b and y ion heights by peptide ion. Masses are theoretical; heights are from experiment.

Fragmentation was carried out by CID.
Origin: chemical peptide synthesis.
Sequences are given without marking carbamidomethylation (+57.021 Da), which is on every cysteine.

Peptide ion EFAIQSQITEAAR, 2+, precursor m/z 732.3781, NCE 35
246.1561 (Intensität 60) = y(2)+
277.1183 (Intensität 60) = b(2)+
317.1932 (Intensität 170) = y(3)+
330.6874 (Intensität 100) = y(6)++
348.1554 (Intensität 180) = b(3)+
446.2358 (Intensität 230) = y(4)+
461.2395 (Intensität 140) = b(4)+
502.2620 (Intensität 60) = y(9)++
547.2834 (Intensität 509) = y(5)+
558.8040 (Intensität 110) = y(10)++
589.2980 (Intensität 110) = b(5)+
594.3226 (Intensität 60) = y(11)++
660.3675 (Intensität 340) = y(6)+
667.8568 (Intensität 20) = y(12)++
676.3301 (Intensität 40) = b(6)+
788.4261 (Intensität 240) = y(7)+
804.3887 (Intensität 60) = b(7)+
875.4581 (Intensität 989) = y(8)+
917.4727 (Intensität 110) = b(8)+
1003.5167 (Intensität 999) = y(9)+
1018.5204 (Intensität 70) = b(9)+
1116.6007 (Intensität 190) = y(10)+
1147.5630 (Intensität 60) = b(10)+
1187.6378 (Intensität 100) = y(11)+
1218.6001 (Intensität 30) = b(11)+
1289.6372 (Intensität 80) = b(12)+

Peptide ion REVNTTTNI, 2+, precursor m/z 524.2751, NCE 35
246.1448 (Intensität 337) = y(2)+
286.1510 (Intensität 26) = b(2)+
347.1925 (Intensität 221) = y(3)+
351.1825 (Intensität 130) = b(6)++
385.2194 (Intensität 117) = b(3)+
401.7063 (Intensität 39) = b(7)++
448.2402 (Intensität 169) = y(4)+
458.7278 (Intensität 999) = b(8)++
499.2623 (Intensität 182) = b(4)+
549.2878 (Intensität 91) = y(5)+
600.3100 (Intensität 246) = b(5)+
663.3308 (Intensität 65) = y(6)+
701.3577 (Intensität 480) = b(6)+
802.4053 (Intensität 818) = b(7)+
916.4483 (Intensität 221) = b(8)+

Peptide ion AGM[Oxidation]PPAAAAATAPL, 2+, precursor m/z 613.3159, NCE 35
229.1547 (Intensität 619) = y(2)+
276.1013 (Intensität 40) = b(3)+
300.1918 (Intensität 140) = y(3)+
401.2395 (Intensität 50) = y(4)+
470.2068 (Intensität 20) = b(5)+
472.2766 (Intensität 150) = y(5)+
541.2439 (Intensität 90) = b(6)+
543.3137 (Intensität 160) = y(6)+
683.3181 (Intensität 160) = b(8)+
685.3879 (Intensität 40) = y(8)+
754.3552 (Intensität 210) = b(9)+
756.4250 (Intensität 20) = y(9)+
825.3923 (Intensität 140) = b(10)+
853.4778 (Intensität 50) = y(10)+
926.4400 (Intensität 210) = b(11)+
950.5306 (Intensität 160) = y(11)+
997.4772 (Intensität 999) = b(12)+
1094.5299 (Intensität 20) = b(13)+

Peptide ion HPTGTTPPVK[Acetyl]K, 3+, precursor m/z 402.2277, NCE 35
147.1128 (Intensität 20) = y(1)+
235.1190 (Intensität 10) = b(2)+
298.1454 (Intensität 40) = b(6)++
305.6998 (Intensität 999) = y(5)++
346.6718 (Intensität 50) = b(7)++
356.2236 (Intensität 30) = y(6)++
393.1881 (Intensität 30) = b(4)+
485.7820 (Intensität 20) = y(9)++
494.2358 (Intensität 30) = b(5)+
513.3395 (Intensität 210) = y(4)+
529.7851 (Intensität 40) = b(10)++
595.2834 (Intensität 370) = b(6)+
610.3923 (Intensität 190) = y(5)+

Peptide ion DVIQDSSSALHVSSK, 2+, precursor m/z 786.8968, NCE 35
234.1448 (Intensität 50) = y(2)+
321.1768 (Intensität 400) = y(3)+
328.1867 (Intensität 180) = b(3)+
371.2163 (Intensität 30) = y(7)++
420.2453 (Intensität 300) = y(4)+
456.2453 (Intensität 110) = b(4)+
458.2484 (Intensität 40) = y(9)++
501.7644 (Intensität 60) = y(10)++
557.3042 (Intensität 669) = y(5)+
559.2778 (Intensität 110) = y(11)++
571.2722 (Intensität 130) = b(5)+
577.2778 (Intensität 30) = b(11)++
623.3071 (Intensität 410) = y(12)++
626.8120 (Intensität 40) = b(12)++
658.3043 (Intensität 290) = b(6)+
670.3882 (Intensität 500) = y(6)+
679.8492 (Intensität 899) = y(13)++
713.8441 (Intensität 300) = b(14)++
729.3834 (Intensität 699) = y(14)++
741.4254 (Intensität 380) = y(7)+
745.3363 (Intensität 260) = b(7)+
828.4574 (Intensität 400) = y(8)+
832.3683 (Intensität 60) = b(8)+
903.4054 (Intensität 100) = b(9)+
915.4894 (Intensität 490) = y(9)+
1002.5214 (Intensität 809) = y(10)+
1016.4895 (Intensität 200) = b(10)+
1117.5483 (Intensität 999) = y(11)+
1153.5483 (Intensität 370) = b(11)+
1245.6069 (Intensität 430) = y(12)+
1252.6168 (Intensität 569) = b(12)+
1339.6488 (Intensität 110) = b(13)+
1358.6910 (Intensität 60) = y(13)+
1426.6809 (Intensität 120) = b(14)+

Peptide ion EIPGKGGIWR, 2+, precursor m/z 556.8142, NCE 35
243.1339 (Intensität 10) = b(2)+
358.7137 (Intensität 20) = y(6)++
387.2245 (Intensität 10) = y(7)++
435.7509 (Intensität 999) = y(8)++
492.2929 (Intensität 80) = y(9)++
525.3031 (Intensität 10) = b(5)+
531.3038 (Intensität 10) = y(4)+
588.3253 (Intensität 90) = y(5)+
773.4417 (Intensität 20) = y(7)+
870.4944 (Intensität 110) = y(8)+